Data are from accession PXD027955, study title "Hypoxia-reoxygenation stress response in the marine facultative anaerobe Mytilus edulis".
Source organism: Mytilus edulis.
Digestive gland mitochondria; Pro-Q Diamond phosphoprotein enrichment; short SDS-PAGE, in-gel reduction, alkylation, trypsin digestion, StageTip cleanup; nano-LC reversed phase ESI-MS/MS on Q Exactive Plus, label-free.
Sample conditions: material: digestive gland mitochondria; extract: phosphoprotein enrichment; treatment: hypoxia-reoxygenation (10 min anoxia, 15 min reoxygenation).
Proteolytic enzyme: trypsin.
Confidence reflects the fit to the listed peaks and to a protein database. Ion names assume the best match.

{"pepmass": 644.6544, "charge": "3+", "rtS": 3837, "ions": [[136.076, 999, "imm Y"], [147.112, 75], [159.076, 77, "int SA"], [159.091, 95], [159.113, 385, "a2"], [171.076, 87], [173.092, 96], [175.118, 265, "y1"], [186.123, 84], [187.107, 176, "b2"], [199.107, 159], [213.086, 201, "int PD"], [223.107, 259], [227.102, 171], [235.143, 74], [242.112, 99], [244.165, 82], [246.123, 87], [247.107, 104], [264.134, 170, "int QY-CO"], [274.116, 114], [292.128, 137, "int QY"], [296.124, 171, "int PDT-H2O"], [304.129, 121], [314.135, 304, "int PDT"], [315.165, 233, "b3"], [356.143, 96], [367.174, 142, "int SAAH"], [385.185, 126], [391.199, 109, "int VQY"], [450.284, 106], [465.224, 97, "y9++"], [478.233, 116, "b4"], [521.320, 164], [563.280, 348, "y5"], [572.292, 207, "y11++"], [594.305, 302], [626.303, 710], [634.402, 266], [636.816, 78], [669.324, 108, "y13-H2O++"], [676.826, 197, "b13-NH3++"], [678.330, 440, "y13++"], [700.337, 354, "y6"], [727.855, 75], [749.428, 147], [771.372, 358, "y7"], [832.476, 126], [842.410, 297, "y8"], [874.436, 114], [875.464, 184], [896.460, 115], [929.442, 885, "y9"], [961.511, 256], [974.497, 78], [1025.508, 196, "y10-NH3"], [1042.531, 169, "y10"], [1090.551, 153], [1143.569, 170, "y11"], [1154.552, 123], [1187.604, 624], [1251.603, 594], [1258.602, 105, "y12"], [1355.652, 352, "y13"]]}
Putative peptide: SVQYVPDTISAAHGETTR, near certain
Backbone bonds with an ion: 13 of 17
Protein match: 3-methyl-2-oxobutanoate dehydrogenase (2-methylpropanoyl-transferring) (MEDL_32571, A0A8S3SDW7)
Position in protein: 30-47
Protein's organism: Mytilus edulis
Specificity: one end was not made by the enzyme
Residues the ladder does not order: S1-V2, G14-T17